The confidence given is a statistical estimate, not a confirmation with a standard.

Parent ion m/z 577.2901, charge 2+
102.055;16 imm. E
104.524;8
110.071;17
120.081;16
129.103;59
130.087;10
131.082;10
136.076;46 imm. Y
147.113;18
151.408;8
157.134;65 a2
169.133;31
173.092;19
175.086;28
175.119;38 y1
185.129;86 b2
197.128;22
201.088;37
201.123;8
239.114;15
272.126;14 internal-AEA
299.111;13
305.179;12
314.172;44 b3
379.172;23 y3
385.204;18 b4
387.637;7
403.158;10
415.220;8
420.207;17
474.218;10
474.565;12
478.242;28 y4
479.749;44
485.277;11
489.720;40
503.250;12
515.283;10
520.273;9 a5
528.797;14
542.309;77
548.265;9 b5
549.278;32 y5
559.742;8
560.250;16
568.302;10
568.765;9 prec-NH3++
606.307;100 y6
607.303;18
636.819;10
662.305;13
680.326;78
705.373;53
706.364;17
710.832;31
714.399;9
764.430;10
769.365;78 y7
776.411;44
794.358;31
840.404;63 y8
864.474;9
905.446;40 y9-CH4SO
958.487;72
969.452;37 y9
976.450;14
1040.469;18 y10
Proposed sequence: LAEAYGAVGM(ox)R, very high, 99%
Modified residues: oxidation on M10
Formula: C49H80N14O16S
Theoretical neutral mass: 1152.5597 Da
Matched intensity: 43%
Cleavages seen: 9 of 10
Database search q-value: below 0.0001
Precursor neutral mass: 1152.566 Da

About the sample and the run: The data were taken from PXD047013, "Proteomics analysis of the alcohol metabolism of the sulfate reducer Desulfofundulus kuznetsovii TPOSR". Source organism: Desulfofundulus sp. TPOSR. Sample details: strain: TPOSR (DSM 110707); genome: GCF_011393055.1; material: cells; treatment: lactate (20 mM) as electron donor; time: mid-exponential phase. For digestion, trypsin was used. Instrument and fragmentation method: Orbitrap Exploris 480, HCD.